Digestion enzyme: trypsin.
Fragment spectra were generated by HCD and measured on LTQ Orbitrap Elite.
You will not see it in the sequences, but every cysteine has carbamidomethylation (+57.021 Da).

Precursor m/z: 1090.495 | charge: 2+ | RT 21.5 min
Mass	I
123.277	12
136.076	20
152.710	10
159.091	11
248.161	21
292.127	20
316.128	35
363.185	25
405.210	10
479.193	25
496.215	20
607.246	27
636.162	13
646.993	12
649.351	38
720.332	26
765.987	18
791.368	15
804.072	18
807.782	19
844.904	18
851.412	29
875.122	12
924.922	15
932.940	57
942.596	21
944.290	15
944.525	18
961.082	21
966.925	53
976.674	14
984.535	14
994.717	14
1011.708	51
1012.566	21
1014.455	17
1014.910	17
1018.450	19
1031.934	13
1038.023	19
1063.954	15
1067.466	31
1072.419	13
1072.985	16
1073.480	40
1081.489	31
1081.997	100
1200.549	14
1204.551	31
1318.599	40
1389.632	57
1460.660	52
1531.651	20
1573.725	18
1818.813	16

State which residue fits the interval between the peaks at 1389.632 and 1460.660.
The distance between the peaks is 71.028, which fits the residue mass of alanine (A), 71.037.

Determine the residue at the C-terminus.
Lysine [K].

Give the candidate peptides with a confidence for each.
  WEYQIAANHSESDGTKDTK [0.99]

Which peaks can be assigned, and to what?
136.08 (immonium Y); 159.09 (immonium W); 248.16 (y2); 292.13 (internal-YQ); 316.13 (b2); 363.19 (y3); 479.19 (b3); 607.25 (b4); 649.35 (y6); 720.33 (b5); 791.37 (b6); 851.41 (y8); 932.94 (y17++); 966.93 (b17++); 1067.47 (y10); 1081.49 (prec-H2O++); 1082.00 (prec-NH3++); 1200.55 (b10); 1204.55 (y11); 1318.60 (y12); 1389.63 (y13); 1460.66 (y14); 1531.65 (b13); 1573.73 (y15)

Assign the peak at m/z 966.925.
Ion: b17++. m/z: 966.925. Corresponds to the first 17 residues (WEYQIAANHSESDGTKD), charge 2+.

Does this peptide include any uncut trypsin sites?
1 altogether: after K16.